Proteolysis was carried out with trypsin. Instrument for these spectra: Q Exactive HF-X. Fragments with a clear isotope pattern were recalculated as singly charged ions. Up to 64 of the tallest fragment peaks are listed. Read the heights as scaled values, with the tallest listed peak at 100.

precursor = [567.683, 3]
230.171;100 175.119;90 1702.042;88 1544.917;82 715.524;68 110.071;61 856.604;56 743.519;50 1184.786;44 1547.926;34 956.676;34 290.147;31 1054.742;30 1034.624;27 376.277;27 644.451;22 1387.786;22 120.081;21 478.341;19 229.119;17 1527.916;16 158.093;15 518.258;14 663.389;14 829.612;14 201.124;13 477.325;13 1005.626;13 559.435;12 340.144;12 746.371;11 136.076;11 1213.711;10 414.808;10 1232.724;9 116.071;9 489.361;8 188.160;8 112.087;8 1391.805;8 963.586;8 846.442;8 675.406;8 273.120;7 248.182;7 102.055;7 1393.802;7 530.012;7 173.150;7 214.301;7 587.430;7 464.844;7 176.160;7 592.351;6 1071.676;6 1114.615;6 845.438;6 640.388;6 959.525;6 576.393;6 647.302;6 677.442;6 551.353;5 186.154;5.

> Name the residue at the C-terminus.
R = arginine.

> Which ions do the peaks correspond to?
y1 +R (175.12) | y2 +D (290.15) | y4 +VE (518.26) | y5 +E (647.30) | y6 +V (746.37) | y7 +V (845.44) | y10 +GVI (1114.62) | b1 +[TMT6plex]-K[TMT6plex] (587.43) | b2 +G (644.45) | b3 +V (743.52) | b4 +I (856.60) | b5++ +V (478.34) | b6 +V (1054.74) | y1-NH3 (158.09) | y2-NH3 (273.12) | a1 (559.44) | a3 (715.52) | Imm-E (102.06) | Imm-R-NH3 (112.09) | intact tag (230.17)

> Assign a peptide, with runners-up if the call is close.
[TMT6plex]-K[TMT6plex]GVIVVEVEDR, probability 99%

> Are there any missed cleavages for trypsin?
Missed sites: 1, after K1.

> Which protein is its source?
Translational activator of cytochrome c oxidase 1 (TACO1, Q9BSH4), residues 186 to 196.

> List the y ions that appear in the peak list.
y1, y2, y4, y5, y6, y7 and y10.